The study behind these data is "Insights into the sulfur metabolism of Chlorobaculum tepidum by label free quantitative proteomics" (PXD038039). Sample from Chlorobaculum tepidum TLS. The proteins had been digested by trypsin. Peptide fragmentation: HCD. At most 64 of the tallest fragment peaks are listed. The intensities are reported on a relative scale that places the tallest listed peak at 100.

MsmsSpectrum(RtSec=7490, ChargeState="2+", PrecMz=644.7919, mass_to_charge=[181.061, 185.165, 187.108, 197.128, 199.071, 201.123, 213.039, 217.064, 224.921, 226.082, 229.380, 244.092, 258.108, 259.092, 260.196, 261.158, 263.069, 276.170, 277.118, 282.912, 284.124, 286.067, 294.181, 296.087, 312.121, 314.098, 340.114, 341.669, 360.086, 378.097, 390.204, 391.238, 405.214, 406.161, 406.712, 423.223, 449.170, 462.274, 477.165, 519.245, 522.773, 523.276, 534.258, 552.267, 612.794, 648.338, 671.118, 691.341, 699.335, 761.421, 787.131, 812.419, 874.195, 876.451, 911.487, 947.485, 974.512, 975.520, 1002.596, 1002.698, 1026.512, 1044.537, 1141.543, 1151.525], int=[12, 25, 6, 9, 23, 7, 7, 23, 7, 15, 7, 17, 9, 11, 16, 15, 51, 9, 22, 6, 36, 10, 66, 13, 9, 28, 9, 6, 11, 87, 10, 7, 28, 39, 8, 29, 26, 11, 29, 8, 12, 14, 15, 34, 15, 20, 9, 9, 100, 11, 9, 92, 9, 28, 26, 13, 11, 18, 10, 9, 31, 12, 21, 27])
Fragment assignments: y2 at 294.181, y3 at 423.223, y4 at 552.267, y5 at 699.335, y6 at 812.419, y6^2+ at 406.712, y7 at 911.487, y8 at 1026.512, y9 at 1141.543, b2 at 263.069, b3 at 378.097, b4 at 477.165, y2-H2O at 276.170, y3-H2O at 405.214, y4-H2O at 534.258, b2-CH4SO at 199.071, b3-CH4SO at 314.098, b3-H2O at 360.086, a4 at 449.170, p-CH4SO^2+ at 612.794, internal EE at 259.092, internal IF at 261.158, internal FE at 277.118, internal IFE at 390.204, internal FEE at 406.161, internal IFEE at 519.245
Call: M[+15.9949]DDVIFEEFK
Confidence: firm
Modifications: oxidation on M1
Monoisotopic mass: 1287.5693 Da
Intensity explained: 63%
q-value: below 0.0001
Precursor neutral mass: 1287.569 Da